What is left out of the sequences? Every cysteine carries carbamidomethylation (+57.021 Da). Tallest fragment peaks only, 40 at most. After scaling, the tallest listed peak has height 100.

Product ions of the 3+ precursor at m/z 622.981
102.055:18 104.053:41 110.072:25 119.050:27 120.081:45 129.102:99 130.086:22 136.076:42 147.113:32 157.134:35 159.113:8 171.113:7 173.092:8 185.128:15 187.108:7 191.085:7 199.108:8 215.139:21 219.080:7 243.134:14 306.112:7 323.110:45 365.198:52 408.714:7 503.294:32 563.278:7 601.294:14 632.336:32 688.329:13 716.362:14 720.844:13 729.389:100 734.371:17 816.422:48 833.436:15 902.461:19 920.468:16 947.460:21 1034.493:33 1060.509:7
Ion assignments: y1 147.113; y4 503.294; y5 632.336; y6 729.389; y6^2 365.198; y7 816.422; y7^2 408.714; y8 947.460; y9 1034.493; b6 734.371; b7 833.436; b8 920.468; y1-H2O 129.102; y1-NH3 130.086; b6-H2O 716.362; b8-H2O 902.461; internal-SV-CO 159.113; internal-SV 187.108; internal-SM-CO 191.085; internal-LE-CO 215.139; internal-SM 219.080; internal-LE 243.134; internal-SMS 306.112; immonium E 102.055; immonium M 104.053; immonium F 120.081
Possible peptides: {"KFLEESVSMSPEERAK": "99%"}
Mods: none; Molecular formula: C80H131N21O28S; Explained intensity: 74%; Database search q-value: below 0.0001; Precursor neutral mass: 1865.921 Da; Order taken from the database: K1-S6, E13-A15

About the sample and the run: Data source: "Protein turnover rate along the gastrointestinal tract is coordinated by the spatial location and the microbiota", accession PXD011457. Sample source (organism): Mus musculus. Conditions of this sample: fraction: SAX fraction pH 3. Enzymatic digestion was performed using trypsin. Dissociation method: HCD.